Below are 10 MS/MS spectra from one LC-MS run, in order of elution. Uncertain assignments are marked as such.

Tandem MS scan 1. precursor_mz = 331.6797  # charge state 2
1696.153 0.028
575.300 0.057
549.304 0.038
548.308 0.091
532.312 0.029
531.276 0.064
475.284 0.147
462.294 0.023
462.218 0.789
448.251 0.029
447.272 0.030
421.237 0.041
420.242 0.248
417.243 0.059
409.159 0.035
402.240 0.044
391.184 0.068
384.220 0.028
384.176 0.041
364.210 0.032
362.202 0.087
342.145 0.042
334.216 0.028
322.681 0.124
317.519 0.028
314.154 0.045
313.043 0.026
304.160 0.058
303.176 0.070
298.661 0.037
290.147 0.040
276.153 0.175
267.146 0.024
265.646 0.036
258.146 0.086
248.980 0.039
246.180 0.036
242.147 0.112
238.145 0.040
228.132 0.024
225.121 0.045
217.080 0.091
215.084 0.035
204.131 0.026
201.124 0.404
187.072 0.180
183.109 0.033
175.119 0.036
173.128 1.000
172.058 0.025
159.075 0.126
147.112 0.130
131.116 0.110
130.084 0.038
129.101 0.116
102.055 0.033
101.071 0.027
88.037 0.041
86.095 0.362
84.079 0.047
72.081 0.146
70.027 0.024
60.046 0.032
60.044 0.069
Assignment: GELSAGK at M+1
Estimated confidence: 60%
Precursor neutral mass: 661.345 Da (M+1 peak)
Assignments:
  60.044 S immonium
  84.079 K-NH3 immonium
  86.095 L/I immonium
  102.055 E immonium
  129.101 y1-H2O
  130.084 y1-NH3
  147.112 y1
  159.075 a2
  187.072 b2
  204.131 y2
  238.145 y5^2+
  258.146 y3-NH3
  362.202 y4
  475.284 y5

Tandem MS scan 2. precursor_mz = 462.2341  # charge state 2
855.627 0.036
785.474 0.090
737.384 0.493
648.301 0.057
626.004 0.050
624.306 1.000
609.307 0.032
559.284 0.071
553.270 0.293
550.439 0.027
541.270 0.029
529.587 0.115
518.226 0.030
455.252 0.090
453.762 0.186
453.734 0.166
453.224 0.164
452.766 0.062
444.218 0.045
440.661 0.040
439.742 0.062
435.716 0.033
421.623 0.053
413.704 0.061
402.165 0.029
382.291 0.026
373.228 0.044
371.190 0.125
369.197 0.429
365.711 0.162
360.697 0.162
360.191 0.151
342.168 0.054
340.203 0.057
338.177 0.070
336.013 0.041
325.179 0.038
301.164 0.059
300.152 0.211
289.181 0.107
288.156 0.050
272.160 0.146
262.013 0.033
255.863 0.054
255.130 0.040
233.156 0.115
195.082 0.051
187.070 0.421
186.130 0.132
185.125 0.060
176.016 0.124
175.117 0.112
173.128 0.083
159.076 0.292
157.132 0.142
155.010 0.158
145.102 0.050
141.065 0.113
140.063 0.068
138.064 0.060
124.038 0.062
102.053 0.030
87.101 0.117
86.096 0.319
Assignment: GELASQYR
Estimated confidence: 95%
PTMs: none
Explained intensity: 57%
Bonds covered: 5 of 7
Precursor neutral mass: 922.454 Da
Stretches of unproven order: G1-E2, S5-Q6
Assignments:
  86.096 L/I immonium
  102.053 E immonium
  157.132 internal LA-CO
  159.076 a2
  175.117 y1
  185.125 internal LA
  187.070 b2
  272.160 a3
  300.152 b3
  338.177 y2
  360.191 y6-H2O^2+
  369.197 y6^2+
  371.190 b4
  453.224 prec-H2O^2+
  553.270 y4
  624.306 y5
  737.384 y6

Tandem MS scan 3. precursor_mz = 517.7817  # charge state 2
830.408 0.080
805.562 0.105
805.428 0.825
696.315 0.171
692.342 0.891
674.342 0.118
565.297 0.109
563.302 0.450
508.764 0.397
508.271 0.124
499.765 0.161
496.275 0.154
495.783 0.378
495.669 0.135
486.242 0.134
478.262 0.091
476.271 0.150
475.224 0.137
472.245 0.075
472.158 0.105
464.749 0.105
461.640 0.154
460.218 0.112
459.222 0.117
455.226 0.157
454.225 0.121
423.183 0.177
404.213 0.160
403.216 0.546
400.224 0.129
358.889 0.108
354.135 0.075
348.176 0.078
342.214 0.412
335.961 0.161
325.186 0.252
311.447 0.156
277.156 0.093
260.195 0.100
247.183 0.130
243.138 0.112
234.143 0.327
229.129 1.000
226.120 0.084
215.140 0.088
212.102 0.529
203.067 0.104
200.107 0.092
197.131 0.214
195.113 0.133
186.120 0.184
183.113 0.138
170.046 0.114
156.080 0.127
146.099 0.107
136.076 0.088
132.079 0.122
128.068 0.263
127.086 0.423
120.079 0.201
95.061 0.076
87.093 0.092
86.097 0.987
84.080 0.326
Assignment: NKVESELSK at M+1
Estimated confidence: 95%
PTMs: none
Explained intensity: 33%
Bonds covered: 4 of 8
Precursor neutral mass: 1033.549 Da (M+1 peak)
Stretches of unproven order: N1-V3, E6-L7, S8-K9
Assignments:
  84.080 K-NH3 immonium
  86.097 L/I immonium
  226.120 b2-NH3
  234.143 y2
  325.186 b3-NH3
  342.214 b3
  454.225 b4-NH3
  476.271 y4
  508.271 prec-H2O^2+
  508.764 prec-NH3^2+
  563.302 y5
  674.342 y6-H2O
  692.342 y6

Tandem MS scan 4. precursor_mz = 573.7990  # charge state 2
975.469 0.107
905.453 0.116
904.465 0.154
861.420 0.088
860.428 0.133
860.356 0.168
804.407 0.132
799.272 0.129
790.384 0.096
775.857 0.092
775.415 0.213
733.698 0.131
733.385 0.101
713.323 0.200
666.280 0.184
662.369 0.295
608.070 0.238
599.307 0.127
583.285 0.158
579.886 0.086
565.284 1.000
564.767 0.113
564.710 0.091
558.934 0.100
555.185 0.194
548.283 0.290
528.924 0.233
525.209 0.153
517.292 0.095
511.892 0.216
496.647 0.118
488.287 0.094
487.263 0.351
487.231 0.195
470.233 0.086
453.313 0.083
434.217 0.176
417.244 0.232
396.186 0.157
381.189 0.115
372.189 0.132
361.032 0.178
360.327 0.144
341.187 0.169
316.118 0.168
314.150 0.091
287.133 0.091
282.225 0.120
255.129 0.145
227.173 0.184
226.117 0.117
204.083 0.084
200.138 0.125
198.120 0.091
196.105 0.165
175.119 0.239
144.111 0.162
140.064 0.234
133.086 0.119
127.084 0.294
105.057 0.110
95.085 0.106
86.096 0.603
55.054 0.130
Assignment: K[+43.0058]AENLMLER
Estimated confidence: 85%
PTMs: carbamylation on K1
Explained intensity: 32%
Bonds covered: 5 of 8
Precursor neutral mass: 1145.583 Da
Stretches of unproven order: K1-A2, N4-L5, L7-E8
Assignments:
  86.096 L/I immonium
  144.111 a1
  175.119 y1
  226.117 b2-NH3
  287.133 y2-NH3
  372.189 b3
  417.244 y3
  548.283 y4
  565.284 prec-NH3^2+
  599.307 b5
  713.323 b6-NH3
  775.415 y6
  904.465 y7

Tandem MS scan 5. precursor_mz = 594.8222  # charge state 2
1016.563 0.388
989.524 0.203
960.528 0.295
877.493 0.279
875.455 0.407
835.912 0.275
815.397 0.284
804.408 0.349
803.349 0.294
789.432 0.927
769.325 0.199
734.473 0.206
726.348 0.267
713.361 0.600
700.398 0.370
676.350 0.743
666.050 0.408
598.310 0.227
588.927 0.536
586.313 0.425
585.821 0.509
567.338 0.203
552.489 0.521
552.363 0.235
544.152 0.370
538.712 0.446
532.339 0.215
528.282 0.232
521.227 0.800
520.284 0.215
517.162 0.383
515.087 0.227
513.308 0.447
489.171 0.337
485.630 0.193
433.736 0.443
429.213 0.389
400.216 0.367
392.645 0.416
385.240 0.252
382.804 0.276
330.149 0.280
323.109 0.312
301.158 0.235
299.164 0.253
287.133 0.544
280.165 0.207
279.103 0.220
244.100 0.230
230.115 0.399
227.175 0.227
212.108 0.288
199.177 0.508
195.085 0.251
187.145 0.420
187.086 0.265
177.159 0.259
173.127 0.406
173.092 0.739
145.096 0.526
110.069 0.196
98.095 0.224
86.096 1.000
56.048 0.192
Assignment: unassigned
Precursor neutral mass: 1187.630 Da

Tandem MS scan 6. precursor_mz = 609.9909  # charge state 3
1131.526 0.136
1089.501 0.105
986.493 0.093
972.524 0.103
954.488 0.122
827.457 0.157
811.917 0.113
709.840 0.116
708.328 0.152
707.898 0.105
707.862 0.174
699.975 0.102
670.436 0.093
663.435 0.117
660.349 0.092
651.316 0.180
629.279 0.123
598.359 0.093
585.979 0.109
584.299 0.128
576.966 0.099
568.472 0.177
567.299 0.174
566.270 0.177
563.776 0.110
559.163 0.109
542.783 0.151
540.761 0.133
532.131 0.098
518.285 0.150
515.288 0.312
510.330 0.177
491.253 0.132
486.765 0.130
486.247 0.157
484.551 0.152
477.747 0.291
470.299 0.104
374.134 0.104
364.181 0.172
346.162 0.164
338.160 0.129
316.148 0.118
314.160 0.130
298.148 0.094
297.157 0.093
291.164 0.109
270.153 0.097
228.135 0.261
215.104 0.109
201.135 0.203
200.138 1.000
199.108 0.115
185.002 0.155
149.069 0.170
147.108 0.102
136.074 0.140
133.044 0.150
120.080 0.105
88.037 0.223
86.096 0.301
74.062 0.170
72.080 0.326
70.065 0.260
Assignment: no peptide assigned
Precursor neutral mass: 1826.951 Da

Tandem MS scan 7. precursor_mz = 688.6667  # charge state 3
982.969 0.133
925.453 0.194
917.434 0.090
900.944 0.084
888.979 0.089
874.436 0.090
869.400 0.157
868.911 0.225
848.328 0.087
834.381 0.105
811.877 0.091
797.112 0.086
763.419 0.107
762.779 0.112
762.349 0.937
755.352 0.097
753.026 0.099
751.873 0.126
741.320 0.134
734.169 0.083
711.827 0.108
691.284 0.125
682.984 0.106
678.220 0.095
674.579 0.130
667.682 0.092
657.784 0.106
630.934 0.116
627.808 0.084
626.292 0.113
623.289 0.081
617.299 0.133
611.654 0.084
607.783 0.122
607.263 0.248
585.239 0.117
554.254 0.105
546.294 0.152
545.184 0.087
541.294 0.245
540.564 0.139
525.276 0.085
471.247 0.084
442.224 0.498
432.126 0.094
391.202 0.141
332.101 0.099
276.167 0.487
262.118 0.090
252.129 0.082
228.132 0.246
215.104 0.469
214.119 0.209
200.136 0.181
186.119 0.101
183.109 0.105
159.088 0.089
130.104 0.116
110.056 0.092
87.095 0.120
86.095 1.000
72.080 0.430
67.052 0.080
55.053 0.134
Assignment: VDLNVPLDDNLNITDDTR plus a sodium ion in place of a proton (+21.982 Da), site not determined
Estimated confidence: 40%
Precursor neutral mass: 2062.978 Da
Assignments:
  72.080 V immonium
  86.095 L/I immonium
  214.119 internal NV
  215.104 b2
  228.132 internal LN
  276.167 y2
  442.224 b4
  541.294 b5
  607.263 y5
  617.299 y16^3+
  682.984 prec-NH3^3+
  762.349 y13^2+
  811.877 y14^2+
  834.381 y7
  868.911 y15^2+
  925.453 y16^2+
  982.969 y17^2+

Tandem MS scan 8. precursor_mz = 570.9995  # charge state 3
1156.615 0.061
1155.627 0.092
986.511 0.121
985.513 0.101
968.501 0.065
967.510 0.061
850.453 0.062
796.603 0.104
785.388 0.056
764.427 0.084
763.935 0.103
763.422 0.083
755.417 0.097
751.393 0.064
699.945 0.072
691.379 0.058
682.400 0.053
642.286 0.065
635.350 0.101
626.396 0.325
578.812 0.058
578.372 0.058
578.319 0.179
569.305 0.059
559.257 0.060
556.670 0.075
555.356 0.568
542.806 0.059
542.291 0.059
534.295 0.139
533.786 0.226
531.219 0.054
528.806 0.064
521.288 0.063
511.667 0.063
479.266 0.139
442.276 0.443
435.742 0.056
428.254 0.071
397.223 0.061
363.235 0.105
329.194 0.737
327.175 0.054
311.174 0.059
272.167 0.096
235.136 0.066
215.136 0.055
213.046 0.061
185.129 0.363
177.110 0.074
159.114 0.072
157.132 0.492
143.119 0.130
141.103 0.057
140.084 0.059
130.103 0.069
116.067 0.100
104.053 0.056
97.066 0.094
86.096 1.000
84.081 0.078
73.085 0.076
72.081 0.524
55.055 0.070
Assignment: unassigned
Precursor neutral mass: 1709.977 Da

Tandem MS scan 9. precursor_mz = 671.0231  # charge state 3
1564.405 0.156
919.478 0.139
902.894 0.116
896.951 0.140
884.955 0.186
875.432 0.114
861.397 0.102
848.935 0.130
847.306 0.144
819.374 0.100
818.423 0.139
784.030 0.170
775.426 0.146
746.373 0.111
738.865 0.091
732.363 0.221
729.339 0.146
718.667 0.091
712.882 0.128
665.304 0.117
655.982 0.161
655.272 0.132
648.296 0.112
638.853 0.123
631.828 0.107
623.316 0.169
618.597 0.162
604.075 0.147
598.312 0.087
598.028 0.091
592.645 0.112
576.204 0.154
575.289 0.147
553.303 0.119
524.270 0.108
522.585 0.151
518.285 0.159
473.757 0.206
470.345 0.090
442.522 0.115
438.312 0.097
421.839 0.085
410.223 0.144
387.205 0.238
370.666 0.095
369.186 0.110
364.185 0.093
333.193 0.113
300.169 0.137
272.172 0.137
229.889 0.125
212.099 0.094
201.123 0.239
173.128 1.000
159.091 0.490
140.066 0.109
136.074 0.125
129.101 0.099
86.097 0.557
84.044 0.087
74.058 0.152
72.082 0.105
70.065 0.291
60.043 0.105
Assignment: SIWISYLTQTDKSLGQK[+43.0058]
Estimated confidence: 35%
Precursor neutral mass: 2010.047 Da
Assignments:
  60.043 S immonium
  74.058 T immonium
  84.044 Q-NH3 immonium
  86.097 L/I immonium
  136.074 Y immonium
  159.091 W immonium
  173.128 a2
  201.123 b2
  364.185 internal ISY
  369.186 b3-H2O
  387.205 b3
  524.270 y9^2+
  712.882 y12^2+
  732.363 b6-H2O
  818.423 y7
  896.951 y15-H2O^2+
  919.478 y8

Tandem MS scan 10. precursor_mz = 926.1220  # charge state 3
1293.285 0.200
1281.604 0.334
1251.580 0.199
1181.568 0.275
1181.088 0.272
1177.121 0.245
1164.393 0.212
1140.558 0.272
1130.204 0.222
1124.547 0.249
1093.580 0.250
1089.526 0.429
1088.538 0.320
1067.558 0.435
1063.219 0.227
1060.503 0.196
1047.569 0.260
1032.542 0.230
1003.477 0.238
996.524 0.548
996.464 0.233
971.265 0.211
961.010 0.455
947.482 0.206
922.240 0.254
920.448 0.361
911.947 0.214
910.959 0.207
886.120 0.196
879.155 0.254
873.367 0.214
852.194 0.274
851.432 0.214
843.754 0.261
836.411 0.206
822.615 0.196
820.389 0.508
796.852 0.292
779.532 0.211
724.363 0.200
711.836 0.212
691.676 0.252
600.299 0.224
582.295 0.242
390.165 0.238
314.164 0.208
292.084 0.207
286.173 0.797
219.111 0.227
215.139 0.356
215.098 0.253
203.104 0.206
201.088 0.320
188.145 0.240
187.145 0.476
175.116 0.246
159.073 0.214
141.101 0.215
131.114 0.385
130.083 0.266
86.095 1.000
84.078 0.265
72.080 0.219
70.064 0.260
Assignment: TLAENAGLN[+0.9840]AMEIISSLYAEHASGNAK
Estimated confidence: 40%
Alternatives: TLAEN[+0.9840]AGLNAMEIISSLYAEHASGNAK, probability 10%
The site of the modification is ambiguous.
Precursor neutral mass: 2775.344 Da
Assignments (best match):
  86.095 L/I immonium
  187.145 a2
  215.139 b2
  286.173 b3
  582.295 b6-H2O
  600.299 b6
  724.363 y14^2+
  836.411 y16-H2O^2+
  910.959 y17^2+
  920.448 prec-NH3^3+
  1060.503 y20^2+
  1124.547 y22^2+
  1181.568 y23^2+
  1281.604 y25^2+

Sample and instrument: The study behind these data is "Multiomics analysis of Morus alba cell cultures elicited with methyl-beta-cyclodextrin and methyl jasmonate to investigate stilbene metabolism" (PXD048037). This sample is of Morus alba origin. Sample details: material: suspension culture cells; extract: total protein, phenol extraction, tryptic digest. The peptides result from digestion with trypsin. Instrument = 6550 iFunnel Q-TOF LC/MS; fragmentation = CID.